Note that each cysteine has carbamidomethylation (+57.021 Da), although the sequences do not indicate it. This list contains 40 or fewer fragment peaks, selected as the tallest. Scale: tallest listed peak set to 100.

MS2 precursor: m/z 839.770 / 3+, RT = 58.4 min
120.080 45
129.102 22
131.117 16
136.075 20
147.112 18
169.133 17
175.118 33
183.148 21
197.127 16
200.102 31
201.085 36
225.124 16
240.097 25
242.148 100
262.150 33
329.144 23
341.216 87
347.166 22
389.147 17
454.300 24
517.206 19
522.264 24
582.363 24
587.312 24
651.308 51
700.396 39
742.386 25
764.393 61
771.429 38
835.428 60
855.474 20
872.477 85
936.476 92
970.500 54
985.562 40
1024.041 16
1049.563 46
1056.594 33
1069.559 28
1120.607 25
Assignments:
y1: 175.118
internal-QA: 200.102
internal-AE: 201.085
b2-NH3: 225.124
b2: 242.148
y2: 262.150
internal-AEQ: 329.144
b3: 341.216
internal-CID: 389.147
b4: 454.300
internal-QCID: 517.206
y4: 522.264
b5: 582.363
y5-CH4SO: 587.312
y5: 651.308
y6-CH4SO: 700.396
b6: 742.386
y6: 764.393
y7-CH4SO: 771.429
y7: 835.428
b7: 855.474
y8-CH4SO: 872.477
y8: 936.476
b8: 970.500
y9-CH4SO: 985.562
y9: 1049.563
y10-CH4SO: 1056.594
b9: 1069.559
y10: 1120.607
Best hit: LQVIQCIDVAEQALTALEM[+15.9949]LSR
Confidence: 99%
Competing matches: -
Modified residues: oxidation on M19; Formula: C107H185N29O36S2; Calculated monoisotopic mass: 2516.2978 Da; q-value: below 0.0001; Protein match: E3 ubiquitin-protein ligase TRIP12 (TRIP12, Q14669); Location: 530-551; Taxon: Homo sapiens; Precursor neutral mass: 2516.288 Da; Residues the ladder does not order: L1-Q2, A10-Q12, M19-L20

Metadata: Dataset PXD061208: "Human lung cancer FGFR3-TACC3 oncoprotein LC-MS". The sample under study is from Homo sapiens. Experimental condition: strain: A549; material: cell lysate immunoprecipitate; extract: anti-FLAG immunoprecipitation. Peptides were generated by digestion with trypsin. Fragment spectra were generated by HCD and measured on Orbitrap Exploris 480.